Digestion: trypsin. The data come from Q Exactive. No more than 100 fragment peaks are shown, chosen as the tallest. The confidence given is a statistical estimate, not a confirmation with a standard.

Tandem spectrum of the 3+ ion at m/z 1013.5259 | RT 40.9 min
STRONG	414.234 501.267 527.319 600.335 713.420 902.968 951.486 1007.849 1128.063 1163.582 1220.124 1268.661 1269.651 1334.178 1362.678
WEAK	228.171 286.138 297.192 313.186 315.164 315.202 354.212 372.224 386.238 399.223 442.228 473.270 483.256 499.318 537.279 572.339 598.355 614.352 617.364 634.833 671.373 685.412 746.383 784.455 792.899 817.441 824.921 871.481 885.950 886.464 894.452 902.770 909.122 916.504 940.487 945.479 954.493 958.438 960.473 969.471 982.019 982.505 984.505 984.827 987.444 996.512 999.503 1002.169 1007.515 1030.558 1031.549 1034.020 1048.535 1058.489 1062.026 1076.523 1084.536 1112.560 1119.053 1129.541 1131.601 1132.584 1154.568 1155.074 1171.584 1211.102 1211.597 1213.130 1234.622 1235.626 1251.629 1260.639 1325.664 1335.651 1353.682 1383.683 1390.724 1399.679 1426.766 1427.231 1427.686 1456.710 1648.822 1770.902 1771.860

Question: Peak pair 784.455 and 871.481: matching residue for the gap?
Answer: Difference 87.026, in line with serine (S) (residue mass 87.032).

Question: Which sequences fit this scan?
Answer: SVKGEVIASTFDRPPADHTNVAELSIER - firm

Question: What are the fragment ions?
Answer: [(617.364, "y5"), (817.441, "y7"), (916.504, "y8"), (1030.558, "y9"), (1131.601, "y10"), (1268.661, "y11"), (634.833, "y11++"), (1383.683, "y12"), (1648.822, "y15"), (824.921, "y15++"), (902.968, "y16++"), (960.473, "y17++"), (1034.020, "y18++"), (1084.536, "y19++"), (1128.063, "y20++"), (1163.582, "y21++"), (1220.124, "y22++"), (1269.651, "y23++"), (1334.178, "y24++"), (1362.678, "y25++"), (315.202, "b3"), (372.224, "b4"), (501.267, "b5"), (600.335, "b6"), (713.420, "b7"), (784.455, "b8"), (871.481, "b9"), (1234.622, "b12"), (1390.724, "b13"), (1770.902, "b17"), (885.950, "b17++"), (954.493, "b18++"), (1062.026, "b20++"), (1211.597, "b23++"), (1251.629, "y11-NH3"), (894.452, "y16-NH3++"), (951.486, "y17-H2O++"), (1119.053, "y20-H2O++"), (1154.568, "y21-H2O++"), (1155.074, "y21-NH3++"), (1211.102, "y22-H2O++"), (1260.639, "y23-H2O++"), (1325.664, "y24-NH3++"), (1353.682, "y25-H2O++"), (297.192, "b3-H2O"), (354.212, "b4-H2O"), (483.256, "b5-H2O"), (945.479, "b18-H2O++"), (996.512, "b19-NH3++"), (473.270, "a5"), (572.339, "a6"), (1007.515, "precursor-H2O+++"), (1007.849, "precursor-NH3+++"), (228.171, "int(VK)"), (286.138, "int(GEV)"), (315.164, "int(KGE)"), (399.223, "int(GEVI)"), (414.234, "int(VKGE)"), (1235.626, "b12 M+1")]

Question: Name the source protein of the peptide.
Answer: Transcription termination factor Rho (rho, Q0RD98), residues 589 to 616.

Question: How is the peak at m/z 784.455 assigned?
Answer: The annotation at m/z 784.455 is b8, which stands for the first 8 residues (SVKGEVIA), charge 1+.

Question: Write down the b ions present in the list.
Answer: b3, b4, b5, b6, b7, b8, b9, b12, b13, b17, b18, b20 and b23.